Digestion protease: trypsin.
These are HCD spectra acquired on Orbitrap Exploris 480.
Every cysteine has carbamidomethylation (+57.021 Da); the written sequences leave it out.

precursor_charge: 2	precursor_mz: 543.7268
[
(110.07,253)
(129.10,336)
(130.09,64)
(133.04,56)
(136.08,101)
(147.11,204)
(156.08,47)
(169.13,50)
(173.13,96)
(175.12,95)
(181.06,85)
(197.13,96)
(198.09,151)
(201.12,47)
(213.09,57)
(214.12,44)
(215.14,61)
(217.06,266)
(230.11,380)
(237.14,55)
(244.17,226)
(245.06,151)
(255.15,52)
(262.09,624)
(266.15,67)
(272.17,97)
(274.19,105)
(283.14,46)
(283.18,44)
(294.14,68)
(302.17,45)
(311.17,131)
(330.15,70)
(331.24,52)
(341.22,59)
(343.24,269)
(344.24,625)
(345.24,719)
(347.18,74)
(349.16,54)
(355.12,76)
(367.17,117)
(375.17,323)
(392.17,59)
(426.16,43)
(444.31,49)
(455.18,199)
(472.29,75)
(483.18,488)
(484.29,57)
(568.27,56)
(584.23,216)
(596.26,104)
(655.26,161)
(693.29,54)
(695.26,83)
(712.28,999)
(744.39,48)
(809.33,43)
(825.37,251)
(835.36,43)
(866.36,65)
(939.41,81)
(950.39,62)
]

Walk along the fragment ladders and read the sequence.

With m/z 543.7268 and charge 2+, the precursor has a neutral mass of 1085.439 Da.

Here is the y series, read from the C-terminus and starting from water plus a proton (19.018):
y2 230.11: +211.09 = perhaps N + P (order unknown)
y3 367.17: +137.06 = H
y5 584.23: +217.06 = perhaps C(+57.02) + G (order unknown)
y6 655.26: +71.03 = A
y7 712.28: +57.02 = G
y8 825.37: +113.09 = L/I
y9 939.41: +114.04 = N
What remains between the final y ion and the whole peptide (MH+)? 147.04 = M(+15.99)

b ions in order from the N-terminus, measured from a proton (1.007):
b2 262.09: +261.08 = perhaps C(+57.02) + T, or M(+15.99) + N (order unknown)
b3 375.17: +113.08 = L/I

Putting the steps together: M[Oxidation]NLGA{217.06}H{211.09}. This is not a full sequence. Any L could be I.

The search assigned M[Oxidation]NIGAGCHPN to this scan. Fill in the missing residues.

217.06 = GC[Carbamidomethyl] (calculated 217.052)
211.09 = PN (calculated 211.096)
Calculated mass 1085.438 Da; observed 1085.439 Da.

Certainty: near certain, 99%
Peak identities: 110.07 -> imm(H); 133.04 -> imm(C(cam)); 198.09 -> b2-64; 213.09 -> y2-17; 230.11 -> y2; 245.06 -> b2-17; 262.09 -> b2; 311.17 -> b3-64; 347.18 -> a3; 349.16 -> y3-18; 355.12 -> internal GCH; 367.17 -> y3; 375.17 -> b3; 426.16 -> internal AGCH; 584.23 -> y5; 655.26 -> y6; 695.26 -> y7-17; 712.28 -> y7; 825.37 -> y8; 939.41 -> y9